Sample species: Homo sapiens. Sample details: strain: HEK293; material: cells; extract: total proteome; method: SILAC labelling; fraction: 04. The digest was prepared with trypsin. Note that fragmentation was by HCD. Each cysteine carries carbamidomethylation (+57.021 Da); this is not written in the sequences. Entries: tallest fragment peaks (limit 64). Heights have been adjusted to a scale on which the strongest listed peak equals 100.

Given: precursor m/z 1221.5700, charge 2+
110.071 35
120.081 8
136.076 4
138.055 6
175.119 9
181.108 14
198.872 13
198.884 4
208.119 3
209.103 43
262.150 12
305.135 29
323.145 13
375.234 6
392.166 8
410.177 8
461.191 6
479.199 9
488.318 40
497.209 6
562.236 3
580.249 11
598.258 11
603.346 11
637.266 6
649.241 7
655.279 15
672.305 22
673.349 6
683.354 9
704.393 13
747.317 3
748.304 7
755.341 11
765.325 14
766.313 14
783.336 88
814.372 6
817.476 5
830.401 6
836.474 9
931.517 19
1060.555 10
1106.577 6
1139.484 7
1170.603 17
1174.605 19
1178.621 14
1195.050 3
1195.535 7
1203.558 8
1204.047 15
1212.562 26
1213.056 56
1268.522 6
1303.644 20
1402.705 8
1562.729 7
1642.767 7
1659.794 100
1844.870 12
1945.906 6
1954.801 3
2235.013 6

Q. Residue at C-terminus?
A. Arginine [R].

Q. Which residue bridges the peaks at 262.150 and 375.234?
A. Peak-to-peak difference 113.084; matches leucine or isoleucine (L/I), residue mass 113.084.

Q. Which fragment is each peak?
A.
y1 +R 175.119
y2 +S 262.150
y3 +I 375.234
y4 +L 488.318
y5 +D 603.346
y6 +T 704.393
y7 +L 817.476
y8 +N 931.517
y9 +E 1060.555
y10 +N 1174.605
y11 +E 1303.644
y12 +V 1402.705
y13 +C 1562.729
y14 +P 1659.794
y14++ 830.401
y16 +GQ 1844.870
y17 +T 1945.906
b2 +HA 209.103
b3 +N 323.145
b4 +S 410.177
b5 +S 497.209
b6 +T 598.258
b7 +G 655.279
b8 +Q 783.336
b11 +PCV 1139.484
b12 +E 1268.522
b18 1954.801
y14-NH3 1642.767
b3-H2O 305.135
b4-H2O 392.166
b5-H2O 479.199
b6-H2O 580.249
b7-H2O 637.266
b8-H2O 765.325
b8-NH3 766.313
a2 181.108
a8 755.341
precursor-H2O++ 1212.562
precursor-NH3++ 1213.056
imm. H 110.071

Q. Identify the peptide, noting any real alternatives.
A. {"HANSSTGQPCVENENLTDLISR": "secure, 99%"}

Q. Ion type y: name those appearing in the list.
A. y1, y2, y3, y4, y5, y6, y7, y8, y9, y10, y11, y12, y13, y14, y16 and y17.